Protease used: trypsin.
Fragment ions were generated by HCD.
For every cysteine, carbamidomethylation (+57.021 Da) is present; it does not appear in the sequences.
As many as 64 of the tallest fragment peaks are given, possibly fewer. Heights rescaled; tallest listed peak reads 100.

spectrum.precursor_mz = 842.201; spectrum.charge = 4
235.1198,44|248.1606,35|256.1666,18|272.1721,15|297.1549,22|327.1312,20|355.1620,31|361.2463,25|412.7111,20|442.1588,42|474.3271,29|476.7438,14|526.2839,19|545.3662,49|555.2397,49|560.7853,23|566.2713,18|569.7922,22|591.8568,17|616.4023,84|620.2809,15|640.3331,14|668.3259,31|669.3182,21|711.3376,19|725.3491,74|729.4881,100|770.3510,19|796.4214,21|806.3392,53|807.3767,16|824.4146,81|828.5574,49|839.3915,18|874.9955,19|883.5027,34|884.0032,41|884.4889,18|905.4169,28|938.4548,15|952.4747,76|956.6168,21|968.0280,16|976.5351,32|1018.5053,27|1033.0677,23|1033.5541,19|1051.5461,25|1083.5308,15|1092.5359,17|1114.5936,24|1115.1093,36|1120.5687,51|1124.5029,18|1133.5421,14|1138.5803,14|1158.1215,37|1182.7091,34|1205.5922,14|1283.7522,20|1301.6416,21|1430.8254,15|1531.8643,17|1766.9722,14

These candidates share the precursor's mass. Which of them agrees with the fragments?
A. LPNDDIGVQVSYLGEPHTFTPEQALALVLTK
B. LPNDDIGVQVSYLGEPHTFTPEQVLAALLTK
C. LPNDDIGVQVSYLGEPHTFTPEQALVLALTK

B.

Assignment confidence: 95%
Assigned peaks: 248.1606 y2 +TK, 361.2463 y3 +L, 474.3271 y4 +L, 545.3662 y5 +A, 616.4023 y6 +A, 729.4881 y7 +L, 828.5574 y8 +V, 956.6168 y9 +Q, 1182.7091 y11 +PE, 591.8568 y11++, 1283.7522 y12 +T, 1430.8254 y13 +F, 1531.8643 y14 +T, 883.5027 y16++ +PH, 976.5351 y18++ +GE, 1033.0677 y19++ +L, 1114.5936 y20++ +Y, 1158.1215 y21++ +S, 555.2397 b5, 668.3259 b6 +I, 725.3491 b7 +G, 824.4146 b8 +V, 952.4747 b9 +Q, 1051.5461 b10 +V, 1138.5803 b11 +S, 1301.6416 b12 +Y, 1092.5359 b20++, 1205.5922 b22++ +PE, 874.9955 y16-NH3++, 968.0280 y18-NH3++, 1120.5687 b11-H2O, 1083.5308 b20-H2O++, 640.3331 a6, 796.4214 a8, 235.1198 internal PH, 256.1666 internal LAA, 327.1312 internal PND, 355.1620 internal PEQ, 442.1588 internal PNDD, 884.0032 y16++ M+1